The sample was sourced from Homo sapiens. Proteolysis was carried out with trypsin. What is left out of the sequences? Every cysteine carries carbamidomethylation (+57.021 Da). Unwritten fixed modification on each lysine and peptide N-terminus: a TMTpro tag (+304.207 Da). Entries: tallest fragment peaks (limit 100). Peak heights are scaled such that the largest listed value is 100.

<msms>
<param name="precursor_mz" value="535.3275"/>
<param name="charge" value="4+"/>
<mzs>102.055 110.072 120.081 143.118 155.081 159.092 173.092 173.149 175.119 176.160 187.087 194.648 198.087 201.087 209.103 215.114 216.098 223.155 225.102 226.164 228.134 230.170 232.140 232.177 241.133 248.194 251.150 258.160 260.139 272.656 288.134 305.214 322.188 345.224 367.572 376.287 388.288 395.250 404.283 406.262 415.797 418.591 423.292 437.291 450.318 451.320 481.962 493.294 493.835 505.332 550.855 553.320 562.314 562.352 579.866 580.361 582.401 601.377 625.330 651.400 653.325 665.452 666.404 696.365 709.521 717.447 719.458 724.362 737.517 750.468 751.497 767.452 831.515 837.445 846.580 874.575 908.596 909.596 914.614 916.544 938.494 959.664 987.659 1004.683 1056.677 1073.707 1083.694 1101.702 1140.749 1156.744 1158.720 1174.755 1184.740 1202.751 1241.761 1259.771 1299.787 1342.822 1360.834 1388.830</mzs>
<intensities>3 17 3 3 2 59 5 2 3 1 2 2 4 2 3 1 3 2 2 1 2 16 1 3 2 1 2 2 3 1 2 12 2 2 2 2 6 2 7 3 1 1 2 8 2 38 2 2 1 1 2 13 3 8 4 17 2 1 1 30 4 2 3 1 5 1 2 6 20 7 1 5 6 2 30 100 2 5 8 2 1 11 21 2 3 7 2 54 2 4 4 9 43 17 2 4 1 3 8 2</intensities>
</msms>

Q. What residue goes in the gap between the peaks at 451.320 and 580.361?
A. The observed gap, 129.041, agrees with the residue mass of glutamate (E), 129.043.

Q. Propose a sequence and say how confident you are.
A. KHINTWVAEK
Certainty: 99%
Other candidates: none in contention

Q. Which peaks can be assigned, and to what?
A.
- 874.575: b2
- 159.092: immonium W
- 1101.702: b4
- 1184.740: b5-H2O
- 451.320: y1
- 846.580: a2
- 651.400: y3
- 987.659: b3
- 737.517: b1
- 110.072: immonium H
- 1202.751: b5
- 580.361: y2
- 305.214: whole tag
- 959.664: a3
- 1174.755: a5
- 1360.834: a6
- 562.352: y2-H2O
- 1073.707: a4
- 750.468: y4
- 173.092: internal-AE-CO
- 709.521: a1
- 198.087: internal-NT-H2O
- 102.055: immonium E
- 260.139: internal-TW-CO
- 216.098: internal-NT
- 201.087: internal-AE
- 251.150: internal-HI
- 1388.830: b6
- 288.134: internal-TW
- 223.155: internal-HI-CO
- 1083.694: b4-H2O
- 228.134: internal-IN
- 226.164: y1++

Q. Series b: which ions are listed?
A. b1, b2, b3, b4, b5 and b6.

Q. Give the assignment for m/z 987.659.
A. What appears at m/z 987.659 is b3, namely the first 3 residues (KHI), charge 1+.